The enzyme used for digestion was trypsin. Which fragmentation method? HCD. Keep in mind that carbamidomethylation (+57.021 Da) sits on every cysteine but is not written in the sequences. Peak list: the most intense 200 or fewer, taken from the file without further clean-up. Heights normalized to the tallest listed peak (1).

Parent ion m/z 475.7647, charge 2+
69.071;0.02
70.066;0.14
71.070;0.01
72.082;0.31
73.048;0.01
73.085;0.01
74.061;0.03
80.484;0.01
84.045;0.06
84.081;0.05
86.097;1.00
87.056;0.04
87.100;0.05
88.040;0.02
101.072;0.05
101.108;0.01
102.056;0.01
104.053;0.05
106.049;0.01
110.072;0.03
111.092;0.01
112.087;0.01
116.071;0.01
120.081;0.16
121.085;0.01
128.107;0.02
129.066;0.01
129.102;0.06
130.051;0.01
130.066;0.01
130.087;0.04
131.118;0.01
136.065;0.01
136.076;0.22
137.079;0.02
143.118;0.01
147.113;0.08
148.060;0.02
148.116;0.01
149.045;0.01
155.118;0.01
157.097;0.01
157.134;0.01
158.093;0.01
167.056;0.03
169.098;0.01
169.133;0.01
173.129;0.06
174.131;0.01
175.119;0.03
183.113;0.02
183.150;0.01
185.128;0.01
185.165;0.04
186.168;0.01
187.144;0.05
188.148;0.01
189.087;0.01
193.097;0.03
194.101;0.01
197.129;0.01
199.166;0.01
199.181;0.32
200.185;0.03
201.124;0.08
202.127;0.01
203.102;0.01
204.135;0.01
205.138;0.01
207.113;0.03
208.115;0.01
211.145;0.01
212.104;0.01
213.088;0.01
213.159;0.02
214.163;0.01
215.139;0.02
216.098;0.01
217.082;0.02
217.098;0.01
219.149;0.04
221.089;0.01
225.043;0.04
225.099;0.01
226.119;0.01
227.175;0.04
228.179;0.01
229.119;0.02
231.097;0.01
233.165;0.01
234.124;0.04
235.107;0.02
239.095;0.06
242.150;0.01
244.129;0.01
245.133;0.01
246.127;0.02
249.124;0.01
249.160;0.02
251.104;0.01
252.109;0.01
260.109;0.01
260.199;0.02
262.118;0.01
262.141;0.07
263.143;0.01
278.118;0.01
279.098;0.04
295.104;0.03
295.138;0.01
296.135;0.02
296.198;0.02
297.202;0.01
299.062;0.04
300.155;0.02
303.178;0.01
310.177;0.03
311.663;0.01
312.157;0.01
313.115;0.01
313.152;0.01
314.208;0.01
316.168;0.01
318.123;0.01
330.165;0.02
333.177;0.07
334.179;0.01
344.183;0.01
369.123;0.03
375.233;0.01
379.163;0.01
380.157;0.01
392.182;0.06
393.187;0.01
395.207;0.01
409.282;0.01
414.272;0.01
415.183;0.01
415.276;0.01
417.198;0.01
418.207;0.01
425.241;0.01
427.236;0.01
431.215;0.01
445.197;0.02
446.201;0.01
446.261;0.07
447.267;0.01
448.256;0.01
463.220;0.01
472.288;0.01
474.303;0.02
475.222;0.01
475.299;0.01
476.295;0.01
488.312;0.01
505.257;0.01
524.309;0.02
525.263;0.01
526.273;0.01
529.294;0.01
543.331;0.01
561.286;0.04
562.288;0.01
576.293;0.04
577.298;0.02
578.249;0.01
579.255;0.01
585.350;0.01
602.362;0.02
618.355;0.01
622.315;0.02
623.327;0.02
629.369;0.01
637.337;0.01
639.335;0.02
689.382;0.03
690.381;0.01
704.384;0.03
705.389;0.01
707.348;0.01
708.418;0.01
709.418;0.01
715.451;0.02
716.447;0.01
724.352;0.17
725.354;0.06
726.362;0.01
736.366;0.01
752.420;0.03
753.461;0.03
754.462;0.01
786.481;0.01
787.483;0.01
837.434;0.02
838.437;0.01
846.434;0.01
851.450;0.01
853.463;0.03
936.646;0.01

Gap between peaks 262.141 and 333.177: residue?
Between the peaks lies a gap of 71.036, matching alanine (A), for which the residue mass is 71.037.

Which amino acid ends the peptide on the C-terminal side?
Lysine (K).

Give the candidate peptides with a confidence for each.
LIYDLADK
ID confidence: 99%
Alternatives: none

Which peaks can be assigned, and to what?
86.097 (Imm-L/I); 199.181 (a2); 136.076 (Imm-Y); 724.352 (y6); 147.113 (y1); 201.124 (DL-CO internal); 333.177 (y3); 446.261 (y4); 262.141 (y2); 129.102 (y1-H2O); 725.354 (y6 isotope); 392.182 (IYD internal); 87.100 (Imm-L/I isotope); 84.081 (Imm-K-NH3); 279.098 (YD internal); 227.175 (b2); 130.087 (y1-NH3); 561.286 (y5); 689.382 (b6); 200.185 (a2 isotope); 837.434 (y7); 300.155 (DLA internal); 137.079 (Imm-Y isotope); 229.119 (DL internal); 88.040 (Imm-D); 185.128 (LA internal); 447.267 (y4 isotope); 690.381 (b6 isotope); 157.134 (LA-CO internal); 263.143 (y2 isotope); 393.187 (IYD internal isotope); 463.220 (YDLA internal); 726.362 (y6 2nd isotope); 838.437 (y7 isotope); 334.179 (y3 isotope); 244.129 (y2-H2O); 618.355 (b5); 415.183 (DLAD internal); 202.127 (DL-CO internal isotope); 251.104 (YD-CO internal); 562.288 (y5 isotope); 148.116 (y1 isotope); 228.179 (b2 isotope); 101.108 (Imm-K)
Probable second peptide in the scan: IVTIMQNPSQYK, charge 3, m/z 474.59; its peaks: 213.159 (b2); 310.177 (y2); 314.208 (b3); 525.263 (y4); 622.315 (y5); 736.366 (y6)